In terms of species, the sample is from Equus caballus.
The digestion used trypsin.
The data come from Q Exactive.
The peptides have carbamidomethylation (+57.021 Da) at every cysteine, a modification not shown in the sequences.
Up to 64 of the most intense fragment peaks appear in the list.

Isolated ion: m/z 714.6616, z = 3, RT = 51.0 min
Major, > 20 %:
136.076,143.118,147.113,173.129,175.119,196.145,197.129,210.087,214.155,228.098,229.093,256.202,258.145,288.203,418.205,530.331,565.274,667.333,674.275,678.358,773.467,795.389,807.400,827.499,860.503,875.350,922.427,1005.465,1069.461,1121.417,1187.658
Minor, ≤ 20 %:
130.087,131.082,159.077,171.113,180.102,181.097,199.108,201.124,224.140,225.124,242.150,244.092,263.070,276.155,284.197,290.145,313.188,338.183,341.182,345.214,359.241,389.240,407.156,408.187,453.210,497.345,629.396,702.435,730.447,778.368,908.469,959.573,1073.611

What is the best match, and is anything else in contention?
SARDEDSNMDLLQDYLEK
Conf.: 0.99
Other possibilities: none

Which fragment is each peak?
130.087 (y1-NH3), 131.082 (a2), 136.076 (imm. Y), 147.113 (y1), 159.077 (b2), 258.145 (y2-H2O), 276.155 (y2), 389.240 (y3), 667.333 (y5), 674.275 (b6), 778.368 (y6-NH3), 795.389 (y6), 875.350 (b8), 908.469 (y7), 1121.417 (b10)
Looks chimeric with: ASSIM[+15.9949]DELFQDR [z=2] - 175.119 (y1), 290.145 (y2), 418.205 (y3), 565.274 (y4), 678.358 (y5), 807.400 (y6), 922.427 (y7), 1069.461 (y8)